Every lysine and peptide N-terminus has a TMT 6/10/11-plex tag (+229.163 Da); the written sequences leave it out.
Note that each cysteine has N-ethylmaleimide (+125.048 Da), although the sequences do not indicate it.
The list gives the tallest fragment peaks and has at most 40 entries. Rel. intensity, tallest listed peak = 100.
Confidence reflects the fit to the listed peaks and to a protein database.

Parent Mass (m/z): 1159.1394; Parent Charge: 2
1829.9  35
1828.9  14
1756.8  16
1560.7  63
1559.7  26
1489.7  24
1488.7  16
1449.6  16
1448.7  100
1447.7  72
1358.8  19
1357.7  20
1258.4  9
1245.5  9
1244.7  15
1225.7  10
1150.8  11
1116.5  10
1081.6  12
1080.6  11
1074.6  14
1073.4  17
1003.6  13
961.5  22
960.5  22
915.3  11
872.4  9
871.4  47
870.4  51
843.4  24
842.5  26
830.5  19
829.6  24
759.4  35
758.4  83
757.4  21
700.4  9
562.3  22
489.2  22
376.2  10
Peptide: GMAPNGLPNYIMAPVWK
Certainty: secure
Molecular formula: C102[13C]8H171N23[15N]2O25S2
Matched intensity: 62%
Bond coverage: 11 of 16
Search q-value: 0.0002
Precursor neutral mass: 2316.264 Da
Order not shown by the fragments: G1-A3, P4-N5, P8-N9, P14-V15
What each peak is:
1829.9  35 [unknown]
1828.9  14 [y14]
1756.8  16 [unknown]
1560.7  63 [y11]
1559.7  26 [b13]
1489.7  24 [unknown]
1488.7  16 [b12]
1449.6  16 [unknown]
1448.7  100 [unknown]
1447.7  72 [y10]
1358.8  19 [b11 M+1]
1357.7  20 [b11]
1258.4  9 [unknown]
1245.5  9 [b10 M+1]
1244.7  15 [b10]
1225.7  10 [unknown]
1150.8  11 [unknown]
1116.5  10 [unknown]
1081.6  12 [b9]
1080.6  11 [unknown]
1074.6  14 [y7 M+1]
1073.4  17 [y7]
1003.6  13 [unknown]
961.5  22 [unknown]
960.5  22 [y6]
915.3  11 [unknown]
872.4  9 [unknown]
871.4  47 [unknown]
870.4  51 [b7]
843.4  24 [unknown]
842.5  26 [a7]
830.5  19 [unknown]
829.6  24 [y5]
759.4  35 [y4 M+1]
758.4  83 [y4]
757.4  21 [b6]
700.4  9 [b5]
562.3  22 [y2]
489.2  22 [b3]
376.2  10 [y1]

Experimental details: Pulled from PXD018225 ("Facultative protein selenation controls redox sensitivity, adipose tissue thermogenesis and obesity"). The sample derives from Mus musculus. Cleavage enzyme: trypsin. The mass spectrometer used was LTQ Orbitrap Velos, with CID as the fragmentation method. Fragment tolerance: 0.5 m/z.